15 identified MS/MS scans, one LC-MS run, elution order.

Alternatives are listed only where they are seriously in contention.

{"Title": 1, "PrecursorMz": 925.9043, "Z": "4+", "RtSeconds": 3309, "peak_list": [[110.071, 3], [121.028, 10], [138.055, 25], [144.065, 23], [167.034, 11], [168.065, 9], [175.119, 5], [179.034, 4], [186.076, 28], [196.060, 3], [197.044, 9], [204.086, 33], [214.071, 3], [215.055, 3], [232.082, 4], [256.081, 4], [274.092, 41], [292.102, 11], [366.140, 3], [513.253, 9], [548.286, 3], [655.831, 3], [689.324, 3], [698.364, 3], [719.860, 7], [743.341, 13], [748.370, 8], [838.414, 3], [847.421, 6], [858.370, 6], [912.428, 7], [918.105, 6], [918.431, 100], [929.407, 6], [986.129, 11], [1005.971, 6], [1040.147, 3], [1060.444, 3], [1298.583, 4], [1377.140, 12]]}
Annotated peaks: {"y1 +R": 175.119, "y5": 513.253, "y7 +TE": 743.341, "y8 +D": 858.370, "y9 +A": 929.407, "y10 +M": 1060.444, "b8²⁺": 548.286, "b11²⁺ +GGT": 655.831, "b12²⁺ +Q": 719.860, "b13²⁺ +G": 748.370, "b15²⁺ +PT": 847.421, "b18²⁺ +MAD": 1005.971, "b4-NH3": 698.364, "b15-H2O²⁺": 838.414, "HexNAc fragment": 138.055, "HexNAc fragment": 144.065, "HexNAc-2H2O": 168.065, "HexNAc-H2O": 186.076, "HexNAc": 204.086, "NeuAc-H2O": 274.092, "NeuAc": 292.102, "HexHexNAc": 366.140, "Y0³⁺": 918.431, "Y1³⁺": 986.129, "Y0²⁺": 1377.140, "H immonium": 110.071}
Best candidate: [+229.1629]-EEARPPGEGGTQGPTMADTEGGHSR with O-linked sugar of composition HexNAc1Hex1NeuAc2 (+947.323 Da) (unlocalised) [90%]

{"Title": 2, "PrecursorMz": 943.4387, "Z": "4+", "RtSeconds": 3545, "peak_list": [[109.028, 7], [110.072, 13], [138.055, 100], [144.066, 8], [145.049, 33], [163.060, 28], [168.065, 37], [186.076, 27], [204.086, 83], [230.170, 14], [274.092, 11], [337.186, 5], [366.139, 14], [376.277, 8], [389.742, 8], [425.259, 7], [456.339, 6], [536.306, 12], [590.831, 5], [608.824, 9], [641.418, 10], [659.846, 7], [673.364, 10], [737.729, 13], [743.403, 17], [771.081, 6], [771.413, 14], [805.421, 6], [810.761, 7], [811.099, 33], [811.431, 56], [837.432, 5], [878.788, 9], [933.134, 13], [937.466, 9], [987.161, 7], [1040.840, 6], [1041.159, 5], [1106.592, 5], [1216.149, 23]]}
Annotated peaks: {"y1 +K[+229.1629]": 376.277, "y2 +C[+57.0215]": 536.306, "y3 +H": 673.364, "y3²⁺": 337.186, "y5 +TY": 937.466, "b2 +[+229.1629]-LL": 456.339, "b4 +AN": 641.418, "b5²⁺ +H": 389.742, "b6²⁺ +A": 425.259, "HexNAc fragment": 138.055, "HexNAc fragment": 144.066, "HexNAc-2H2O": 168.065, "HexNAc-H2O": 186.076, "HexNAc": 204.086, "HexHexNAc": 366.139, "Y0³⁺": 743.403, "Y1³⁺": 811.099, "Y2³⁺": 878.788, "Y5³⁺": 1040.840, "Y1²⁺": 1216.149, "H immonium": 110.072, "whole tag": 230.170, "Y1³⁺ isotope": 811.431}
Best candidate: [+229.1629]-LLANHASQN[+1540.5285]ITYHC[+57.0215]K[+229.1629] selected as M+2 [90%]
Share of listed intensity explained: 74%
Backbone bonds with an ion: 8 of 14
Order taken from the database: L1-L2, A3-N4, S7-I10, T11-Y12

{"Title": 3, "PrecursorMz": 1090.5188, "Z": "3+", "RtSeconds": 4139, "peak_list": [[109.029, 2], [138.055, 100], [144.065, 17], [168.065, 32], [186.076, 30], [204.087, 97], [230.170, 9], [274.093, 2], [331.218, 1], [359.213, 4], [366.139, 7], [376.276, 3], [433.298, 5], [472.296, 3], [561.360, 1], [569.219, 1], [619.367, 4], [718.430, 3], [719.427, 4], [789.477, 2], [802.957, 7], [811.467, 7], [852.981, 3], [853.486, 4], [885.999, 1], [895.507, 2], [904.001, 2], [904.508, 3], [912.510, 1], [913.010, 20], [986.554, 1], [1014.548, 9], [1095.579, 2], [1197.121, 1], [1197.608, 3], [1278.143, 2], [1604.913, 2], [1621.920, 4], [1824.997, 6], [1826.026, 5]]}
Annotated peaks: {"y1 +K[+229.1629]": 376.276, "y2 +G": 433.298, "y3 +Q": 561.360, "y5 +GT": 719.427, "y7 +AN": 904.508, "b1 +[+229.1629]-E": 359.213, "b2 +I": 472.296, "b3 +F": 619.367, "b4 +V": 718.430, "b5 +A": 789.477, "y8-NH3": 986.554, "a1": 331.218, "HexNAc fragment": 138.055, "HexNAc fragment": 144.065, "HexNAc-2H2O": 168.065, "HexNAc-H2O": 186.076, "HexNAc": 204.087, "HexHexNAc": 366.139, "Y0²⁺": 811.467, "Y1²⁺": 913.010, "Y2²⁺": 1014.548, "Y3²⁺": 1095.579, "whole tag": 230.170}
Best candidate: [+229.1629]-EIFVANGTQGK[+229.1629] with an N-glycan of about 1648 Da, composition not settled [90%]

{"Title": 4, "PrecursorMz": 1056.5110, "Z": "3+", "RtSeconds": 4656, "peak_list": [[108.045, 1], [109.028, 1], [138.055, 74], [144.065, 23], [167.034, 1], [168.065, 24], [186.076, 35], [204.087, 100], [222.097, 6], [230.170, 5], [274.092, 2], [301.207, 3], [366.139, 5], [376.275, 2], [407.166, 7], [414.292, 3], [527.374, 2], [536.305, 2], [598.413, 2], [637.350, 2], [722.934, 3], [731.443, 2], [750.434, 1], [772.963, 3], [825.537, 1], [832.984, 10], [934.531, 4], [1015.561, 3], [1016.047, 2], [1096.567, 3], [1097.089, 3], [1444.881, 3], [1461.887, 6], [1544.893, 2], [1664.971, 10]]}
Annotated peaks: {"y1 +K[+229.1629]": 376.275, "y2 +C[+57.0215]": 536.305, "y3 +T": 637.350, "y4 +L": 750.434, "b1 +[+229.1629]-A": 301.207, "b2 +I": 414.292, "b3 +I": 527.374, "b4 +A": 598.413, "b6 +NL": 825.537, "HexNAc fragment": 138.055, "HexNAc fragment": 144.065, "HexNAc-2H2O": 168.065, "HexNAc-H2O": 186.076, "HexNAc": 204.087, "HexHexNAc": 366.139, "Y0²⁺": 731.443, "Y1²⁺": 832.984, "Y2²⁺": 934.531, "Y3²⁺": 1015.561, "Y4²⁺": 1096.567, "Y0": 1461.887, "Y1": 1664.971, "whole tag": 230.170}
Best candidate: [+229.1629]-AIIAN[+1704.6347]LTC[+57.0215]K[+229.1629] selected as M+1 [90%]
Share of listed intensity explained: 91%
Backbone bonds with an ion: 8 of 8
Order taken from the database: none

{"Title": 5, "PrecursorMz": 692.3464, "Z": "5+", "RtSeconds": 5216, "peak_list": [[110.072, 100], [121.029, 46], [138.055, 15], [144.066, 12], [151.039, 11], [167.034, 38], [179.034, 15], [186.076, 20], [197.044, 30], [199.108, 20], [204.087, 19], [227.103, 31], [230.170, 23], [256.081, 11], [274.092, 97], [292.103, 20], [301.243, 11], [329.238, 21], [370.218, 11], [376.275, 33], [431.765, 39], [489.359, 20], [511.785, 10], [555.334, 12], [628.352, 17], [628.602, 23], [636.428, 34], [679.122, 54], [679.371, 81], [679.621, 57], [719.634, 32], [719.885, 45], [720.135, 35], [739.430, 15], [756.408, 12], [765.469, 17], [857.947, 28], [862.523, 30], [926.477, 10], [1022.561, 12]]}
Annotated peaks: {"y1 +K[+229.1629]": 376.275, "y2 +L": 489.359, "y3 +F": 636.428, "y4 +E": 765.469, "y5 +P": 862.523, "y5²⁺": 431.765, "b1 +[+229.1629]-V": 329.238, "b3 +PE": 555.334, "b12²⁺": 756.408, "a1": 301.243, "HexNAc fragment": 138.055, "HexNAc fragment": 144.066, "HexNAc-H2O": 186.076, "HexNAc": 204.087, "NeuAc-H2O": 274.092, "NeuAc": 292.103, "Y0⁴⁺": 628.352, "Y1⁴⁺": 679.122, "int(PE-CO)": 199.108, "int(PE)": 227.103, "H immonium": 110.072, "whole tag": 230.170, "Y0⁴⁺ isotope": 628.602, "Y1⁴⁺ isotope": 679.371, "Y1⁴⁺ 2nd isotope": 679.621}
Best candidate: [+229.1629]-VPEARPSSMVVEHPEFLK[+229.1629] with O-linked sugar of composition HexNAc1Hex1NeuAc2 (+947.323 Da) (unlocalised) [90%]

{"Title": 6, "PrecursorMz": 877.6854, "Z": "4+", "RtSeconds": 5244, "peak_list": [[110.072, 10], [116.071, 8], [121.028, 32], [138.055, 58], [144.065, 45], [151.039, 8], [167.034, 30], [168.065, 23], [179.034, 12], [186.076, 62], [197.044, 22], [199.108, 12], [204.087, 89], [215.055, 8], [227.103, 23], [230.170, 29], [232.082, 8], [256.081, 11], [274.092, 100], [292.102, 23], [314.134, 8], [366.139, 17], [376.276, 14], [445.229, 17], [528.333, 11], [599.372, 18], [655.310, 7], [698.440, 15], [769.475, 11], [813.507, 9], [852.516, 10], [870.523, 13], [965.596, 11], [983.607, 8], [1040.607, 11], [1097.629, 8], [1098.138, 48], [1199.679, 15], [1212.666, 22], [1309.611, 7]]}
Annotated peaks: {"y1 +P": 116.071, "y9": 1212.666, "b3 +[+229.1629]-VQA": 528.333, "b4 +A": 599.372, "b5 +V": 698.440, "b6 +A": 769.475, "b7 +T": 870.523, "b8 +I": 983.607, "b12²⁺": 813.507, "b16²⁺": 1040.607, "y2-H2O": 227.103, "b7-H2O": 852.516, "b8-H2O": 965.596, "HexNAc fragment": 138.055, "HexNAc fragment": 144.065, "HexNAc-2H2O": 168.065, "HexNAc-H2O": 186.076, "HexNAc": 204.087, "NeuAc-H2O": 274.092, "NeuAc": 292.102, "HexHexNAc": 366.139, "Y0²⁺": 1098.138, "Y1²⁺": 1199.679, "int(PT)": 199.108, "whole tag": 230.170}
Best candidate: [+229.1629]-VQAAVATIPTSK[+229.1629]PVEEP plus O-linked sugar of composition HexNAc2Hex2NeuAc2 (+1312.455 Da), site not determined [90%]

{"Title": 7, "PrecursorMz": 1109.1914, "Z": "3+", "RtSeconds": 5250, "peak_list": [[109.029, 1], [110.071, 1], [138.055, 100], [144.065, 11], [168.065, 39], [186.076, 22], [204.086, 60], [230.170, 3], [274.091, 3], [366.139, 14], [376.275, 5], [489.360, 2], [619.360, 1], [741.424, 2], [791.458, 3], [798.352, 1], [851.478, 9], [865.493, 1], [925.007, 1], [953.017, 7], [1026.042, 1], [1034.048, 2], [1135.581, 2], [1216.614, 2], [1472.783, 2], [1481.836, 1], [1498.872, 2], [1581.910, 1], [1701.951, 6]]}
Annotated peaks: {"y1 +K[+229.1629]": 376.275, "y2 +L": 489.360, "HexNAc fragment": 138.055, "HexNAc fragment": 144.065, "HexNAc-2H2O": 168.065, "HexNAc-H2O": 186.076, "HexNAc": 204.086, "HexHexNAc": 366.139, "Y1²⁺": 851.478, "Y2²⁺": 953.017, "Y3²⁺": 1034.048, "Y0": 1498.872, "Y1": 1701.951, "whole tag": 230.170}
Best candidate: [+229.1629]-MFNTSSLLK[+229.1629] plus an N-glycan near 1826 Da; its composition is open, taking the precursor as the M+1 isotope peak [90%]

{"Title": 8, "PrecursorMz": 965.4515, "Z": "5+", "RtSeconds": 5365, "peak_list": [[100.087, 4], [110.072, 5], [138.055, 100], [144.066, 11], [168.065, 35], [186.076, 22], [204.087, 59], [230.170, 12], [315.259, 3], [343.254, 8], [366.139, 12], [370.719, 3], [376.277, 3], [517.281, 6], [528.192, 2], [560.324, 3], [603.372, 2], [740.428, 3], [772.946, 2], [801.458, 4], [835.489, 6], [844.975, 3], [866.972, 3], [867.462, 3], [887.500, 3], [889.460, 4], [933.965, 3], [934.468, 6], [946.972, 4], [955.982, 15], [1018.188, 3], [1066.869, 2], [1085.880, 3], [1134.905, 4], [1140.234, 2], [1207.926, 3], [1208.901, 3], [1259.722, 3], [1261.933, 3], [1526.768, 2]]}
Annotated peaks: {"y1 +K[+229.1629]": 376.277, "b1 +[+229.1629]-I": 343.254, "b3 +PY": 603.372, "b4 +H": 740.428, "b4²⁺": 370.719, "b5 +F": 887.500, "a1": 315.259, "HexNAc fragment": 138.055, "HexNAc fragment": 144.066, "HexNAc-2H2O": 168.065, "HexNAc-H2O": 186.076, "HexNAc": 204.087, "HexHexNAc": 366.139, "Hex2HexNAc": 528.192, "Y1³⁺": 1018.188, "Y1+Fuc³⁺": 1066.869, "Y2³⁺": 1085.880, "Y1²⁺": 1526.768, "H immonium": 110.072, "whole tag": 230.170}
Best candidate: [+229.1629]-IPYHFPIEFPEEDN[+1971.7189]RTVC[+57.0215]K[+229.1629] selected as M+2 [90%]
Share of listed intensity explained: 78%
Backbone bonds with an ion: 5 of 18
Order taken from the database: P2-Y3, P6-C18

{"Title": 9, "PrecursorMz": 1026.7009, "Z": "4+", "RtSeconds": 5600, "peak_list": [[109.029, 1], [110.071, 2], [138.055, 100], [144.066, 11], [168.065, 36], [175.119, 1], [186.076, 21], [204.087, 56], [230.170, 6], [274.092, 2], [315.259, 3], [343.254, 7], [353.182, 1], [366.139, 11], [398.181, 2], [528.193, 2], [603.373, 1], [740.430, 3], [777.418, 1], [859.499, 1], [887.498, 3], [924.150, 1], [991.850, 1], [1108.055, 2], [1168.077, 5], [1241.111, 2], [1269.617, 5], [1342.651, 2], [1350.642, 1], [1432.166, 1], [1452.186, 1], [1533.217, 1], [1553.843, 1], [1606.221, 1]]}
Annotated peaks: {"y1 +R": 175.119, "b1 +[+229.1629]-I": 343.254, "b3 +PY": 603.373, "b4 +H": 740.430, "b5 +F": 887.498, "a1": 315.259, "a5": 859.499, "HexNAc fragment": 138.055, "HexNAc fragment": 144.066, "HexNAc-2H2O": 168.065, "HexNAc-H2O": 186.076, "HexNAc": 204.087, "HexHexNAc": 366.139, "Hex2HexNAc": 528.193, "Y1²⁺": 1168.077, "Y1+Fuc²⁺": 1241.111, "Y2²⁺": 1269.617, "Y2+Fuc²⁺": 1342.651, "Y3²⁺": 1350.642, "int(PYH)": 398.181, "H immonium": 110.071, "whole tag": 230.170}
Best candidate: [+229.1629]-IPYHFPIEFPEEDN[+1971.7189]R [90%]
Share of listed intensity explained: 94%
Backbone bonds with an ion: 5 of 14
Order taken from the database: P2-Y3, P6-N14

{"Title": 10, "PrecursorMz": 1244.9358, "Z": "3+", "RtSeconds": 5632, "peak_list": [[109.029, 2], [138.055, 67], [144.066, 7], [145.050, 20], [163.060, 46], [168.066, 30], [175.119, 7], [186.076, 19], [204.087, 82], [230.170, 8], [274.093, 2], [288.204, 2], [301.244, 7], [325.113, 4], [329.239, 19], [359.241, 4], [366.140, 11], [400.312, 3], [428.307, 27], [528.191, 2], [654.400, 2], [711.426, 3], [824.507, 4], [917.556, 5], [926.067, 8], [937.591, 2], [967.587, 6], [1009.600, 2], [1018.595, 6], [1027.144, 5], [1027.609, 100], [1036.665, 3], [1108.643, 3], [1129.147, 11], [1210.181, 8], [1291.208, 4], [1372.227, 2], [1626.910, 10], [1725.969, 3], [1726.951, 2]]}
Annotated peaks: {"y1 +R": 175.119, "y2 +I": 288.204, "y3 +A": 359.241, "b1 +[+229.1629]-V": 329.239, "b2 +V": 428.307, "b4 +PE": 654.400, "b5 +G": 711.426, "b6 +I": 824.507, "b7 +L": 937.591, "b8 +V": 1036.665, "a1": 301.244, "a2": 400.312, "HexNAc fragment": 138.055, "HexNAc fragment": 144.066, "HexNAc-2H2O": 168.066, "HexNAc-H2O": 186.076, "HexNAc": 204.087, "NeuAc-H2O": 274.093, "HexHexNAc": 366.140, "Hex2HexNAc": 528.191, "Y0²⁺": 926.067, "Y2²⁺": 1129.147, "Y3²⁺": 1210.181, "Y4²⁺": 1291.208, "Y5²⁺": 1372.227, "whole tag": 230.170}
Best candidate: [+229.1629]-VVPEGILVNQTLAIR, glycosylated (about 1882 Da of glycan, composition uncertain) [90%]

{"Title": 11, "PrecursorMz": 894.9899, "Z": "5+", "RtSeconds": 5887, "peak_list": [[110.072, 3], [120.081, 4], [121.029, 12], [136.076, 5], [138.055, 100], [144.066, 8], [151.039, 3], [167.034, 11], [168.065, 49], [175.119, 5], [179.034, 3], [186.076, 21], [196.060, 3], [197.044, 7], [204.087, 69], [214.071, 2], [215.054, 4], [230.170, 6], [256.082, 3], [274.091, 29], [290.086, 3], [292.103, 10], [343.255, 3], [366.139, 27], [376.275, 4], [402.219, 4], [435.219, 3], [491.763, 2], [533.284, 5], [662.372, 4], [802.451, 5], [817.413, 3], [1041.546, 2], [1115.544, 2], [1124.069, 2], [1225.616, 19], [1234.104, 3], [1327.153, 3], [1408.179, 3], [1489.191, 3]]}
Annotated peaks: {"y1 +R": 175.119, "b2 +[+229.1629]-GD": 402.219, "b6²⁺": 435.219, "b7²⁺ +I": 491.763, "HexNAc fragment": 138.055, "HexNAc fragment": 144.066, "HexNAc-2H2O": 168.065, "HexNAc-H2O": 186.076, "HexNAc": 204.087, "HexHexNAc": 366.139, "Y1³⁺": 817.413, "Y0²⁺": 1124.069, "Y1²⁺": 1225.616, "Y2²⁺": 1327.153, "Y3²⁺": 1408.179, "Y4²⁺": 1489.191, "H immonium": 110.072, "F immonium": 120.081, "whole tag": 230.170}
Best candidate: [+229.1629]-GDTHTQIMQGLGFNLTER carrying about 2223 Da of N-glycan of unsettled composition, taking the precursor as the M+1 isotope peak [90%]

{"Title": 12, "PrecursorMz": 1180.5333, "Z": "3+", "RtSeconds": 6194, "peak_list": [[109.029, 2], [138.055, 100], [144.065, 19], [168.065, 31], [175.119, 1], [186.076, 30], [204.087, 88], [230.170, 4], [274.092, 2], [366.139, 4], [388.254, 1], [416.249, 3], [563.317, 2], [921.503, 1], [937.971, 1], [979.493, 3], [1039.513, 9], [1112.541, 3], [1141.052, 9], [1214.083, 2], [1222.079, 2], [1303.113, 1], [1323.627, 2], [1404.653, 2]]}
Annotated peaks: {"y1 +R": 175.119, "b1 +[+229.1629]-W": 416.249, "b2 +F": 563.317, "b6": 921.503, "a1": 388.254, "HexNAc fragment": 138.055, "HexNAc fragment": 144.065, "HexNAc-2H2O": 168.065, "HexNAc-H2O": 186.076, "HexNAc": 204.087, "HexHexNAc": 366.139, "Y0²⁺": 937.971, "Y1²⁺": 1039.513, "Y2²⁺": 1141.052, "Y3²⁺": 1222.079, "Y4²⁺": 1303.113, "whole tag": 230.170}
Best candidate: [+229.1629]-WFTSGLASNSSWFR plus an N-glycan near 1664 Da; its composition is open, taking the precursor as the M+1 isotope peak [90%]

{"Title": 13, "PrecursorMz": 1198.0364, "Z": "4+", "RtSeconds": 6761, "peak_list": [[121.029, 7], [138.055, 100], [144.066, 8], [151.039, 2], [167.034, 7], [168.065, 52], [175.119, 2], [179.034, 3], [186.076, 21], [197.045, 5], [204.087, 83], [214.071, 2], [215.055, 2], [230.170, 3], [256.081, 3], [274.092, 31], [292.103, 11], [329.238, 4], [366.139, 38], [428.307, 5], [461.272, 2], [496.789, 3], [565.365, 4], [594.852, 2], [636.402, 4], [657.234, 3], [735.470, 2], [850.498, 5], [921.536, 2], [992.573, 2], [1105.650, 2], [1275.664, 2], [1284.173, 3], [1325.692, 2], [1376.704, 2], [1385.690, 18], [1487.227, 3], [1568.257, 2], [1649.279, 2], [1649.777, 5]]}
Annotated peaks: {"y1 +R": 175.119, "b1 +[+229.1629]-V": 329.238, "b2 +V": 428.307, "b3 +H": 565.365, "b4 +A": 636.402, "b5 +V": 735.470, "b6 +D": 850.498, "b7 +A": 921.536, "b7²⁺": 461.272, "b8 +A": 992.573, "b8²⁺": 496.789, "b9 +L": 1105.650, "b10-H2O²⁺": 594.852, "HexNAc fragment": 138.055, "HexNAc fragment": 144.066, "HexNAc-2H2O": 168.065, "HexNAc-H2O": 186.076, "HexNAc": 204.087, "NeuAc-H2O": 274.092, "NeuAc": 292.103, "HexHexNAc": 366.139, "HexHexNAcNeuAc": 657.234, "Y0²⁺": 1284.173, "Y3²⁺": 1568.257, "whole tag": 230.170}
Best candidate: [+229.1629]-VVHAVDAALTAFNAQSNGSYFR carrying about 2222 Da of N-glycan of unsettled composition [90%]

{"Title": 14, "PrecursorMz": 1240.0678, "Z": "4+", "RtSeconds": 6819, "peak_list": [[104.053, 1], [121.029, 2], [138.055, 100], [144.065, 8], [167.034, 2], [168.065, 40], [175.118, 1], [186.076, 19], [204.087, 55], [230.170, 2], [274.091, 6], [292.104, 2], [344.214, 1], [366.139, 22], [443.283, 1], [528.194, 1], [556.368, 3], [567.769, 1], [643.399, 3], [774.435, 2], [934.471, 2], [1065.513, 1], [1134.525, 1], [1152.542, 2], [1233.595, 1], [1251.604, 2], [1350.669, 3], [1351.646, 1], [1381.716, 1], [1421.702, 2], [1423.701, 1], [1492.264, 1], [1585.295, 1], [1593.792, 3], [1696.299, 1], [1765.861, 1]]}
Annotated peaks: {"y1 +R": 175.118, "b1 +[+229.1629]-N": 344.214, "b2 +V": 443.283, "b3 +L": 556.368, "b4 +S": 643.399, "b5 +M": 774.435, "b6 +C[+57.0215]": 934.471, "b7 +M": 1065.513, "b8 +S": 1152.542, "b9 +V": 1251.604, "b10 +V": 1350.669, "b11 +A": 1421.702, "b8-H2O": 1134.525, "b9-H2O": 1233.595, "HexNAc fragment": 138.055, "HexNAc fragment": 144.065, "HexNAc-2H2O": 168.065, "HexNAc-H2O": 186.076, "HexNAc": 204.087, "HexHexNAc": 366.139, "Hex2HexNAc": 528.194, "Y0²⁺": 1492.264, "Y1²⁺": 1593.792, "M immonium": 104.053, "whole tag": 230.170}
Best candidate: [+229.1629]-NVLSMC[+57.0215]MSVVAPTADGGLNLTSTFLR, glycosylated (about 1972 Da of glycan, composition uncertain), taking the precursor as the M+2 isotope peak [90%]

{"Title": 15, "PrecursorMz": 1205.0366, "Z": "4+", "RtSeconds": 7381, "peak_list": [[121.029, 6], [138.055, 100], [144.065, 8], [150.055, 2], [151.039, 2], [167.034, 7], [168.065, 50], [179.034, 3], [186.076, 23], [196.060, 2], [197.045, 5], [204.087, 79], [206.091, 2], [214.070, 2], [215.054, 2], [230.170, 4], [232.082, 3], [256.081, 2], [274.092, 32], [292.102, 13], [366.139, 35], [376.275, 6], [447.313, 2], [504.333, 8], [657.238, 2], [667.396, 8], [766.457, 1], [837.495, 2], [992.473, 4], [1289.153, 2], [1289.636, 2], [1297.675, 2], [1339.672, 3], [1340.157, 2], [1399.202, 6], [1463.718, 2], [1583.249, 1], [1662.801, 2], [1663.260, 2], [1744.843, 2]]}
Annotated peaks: {"y1 +K[+229.1629]": 376.275, "y2 +A": 447.313, "y3 +G": 504.333, "y4 +Y": 667.396, "y5 +V": 766.457, "y6 +A": 837.495, "HexNAc fragment": 138.055, "HexNAc fragment": 144.065, "HexNAc-2H2O": 168.065, "HexNAc-H2O": 186.076, "HexNAc": 204.087, "HexHexNAc": 366.139, "Y0²⁺": 1297.675, "Y1²⁺": 1399.202, "Y4²⁺": 1662.801, "whole tag": 230.170}
Best candidate: [+229.1629]-SLTFNETYQDISEAVYGAK[+229.1629], glycosylated (about 2223 Da of glycan, composition uncertain) [90%]

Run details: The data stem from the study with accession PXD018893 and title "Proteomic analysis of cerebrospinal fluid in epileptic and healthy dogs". The sample under study is from Canis lupus familiaris. Cerebrospinal fluid proteomes of healthy dogs, dogs with idiopathic epilepsy with or without antiepileptic medication, and dogs with seizures due to structural brain abnormalities were compared. Individual samples were TMT-labelled and multiplexed with a pooled internal standard. CSF proteins (35 µg) reduced, alkylated, acetone-precipitated, trypsin-digested, TMT sixplex labelled with pooled internal standard; nanoLC on 50 cm PepMap C18, 120 min gradient, Q Exactive Plus positive mode DDA Top8 with HCD. The sample: material: cerebrospinal fluid. The peptides result from digestion with trypsin. MS instrument: Q Exactive Plus.